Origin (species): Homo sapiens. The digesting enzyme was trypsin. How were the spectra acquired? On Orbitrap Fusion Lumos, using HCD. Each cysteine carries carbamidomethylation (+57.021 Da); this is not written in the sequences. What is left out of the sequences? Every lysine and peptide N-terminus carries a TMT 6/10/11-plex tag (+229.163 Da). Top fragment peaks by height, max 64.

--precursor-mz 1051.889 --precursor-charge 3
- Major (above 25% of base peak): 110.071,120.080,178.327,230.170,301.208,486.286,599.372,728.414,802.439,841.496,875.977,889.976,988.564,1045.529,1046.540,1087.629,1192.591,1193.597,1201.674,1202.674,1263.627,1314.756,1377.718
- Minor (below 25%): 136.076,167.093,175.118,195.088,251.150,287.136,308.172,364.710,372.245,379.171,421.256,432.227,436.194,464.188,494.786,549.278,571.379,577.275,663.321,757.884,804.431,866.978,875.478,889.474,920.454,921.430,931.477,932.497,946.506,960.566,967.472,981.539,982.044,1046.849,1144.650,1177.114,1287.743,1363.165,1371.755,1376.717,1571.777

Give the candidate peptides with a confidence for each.
AAGGIELFVGGIGPDGHIAFNEPGSSLVSR
Probability correct: 99%

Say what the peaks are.
802.439 y8, 728.414 b6, 1263.627 y12, 841.496 b7, 988.564 b8, 1193.597 y11 iso1, 120.080 imm F, 1087.629 b9, 1046.540 y10 iso1, 1045.529 y10, 1192.591 y11, 1377.718 y13 iso1, 230.170 whole tag, 1202.674 b11 iso1, 1201.674 b11, 599.372 b5, 301.208 b1, 110.071 imm H, 1314.756 b12, 486.286 b4, 1376.717 y13, 175.118 y1, 889.474 b17^2, 982.044 b19^2 iso1, 372.245 b2, 1144.650 b10, 920.454 y18^2, 931.477 y9, 981.539 b19^2, 960.566 a8, 195.088 internal-GH, 308.172 internal-GHI, 251.150 internal-HI, 167.093 internal-GH-28

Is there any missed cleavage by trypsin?
Missed cleavages: none.

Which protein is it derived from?
Glucosamine-6-phosphate deaminase 1 (GNPDA1, P46926), residues 127 to 156.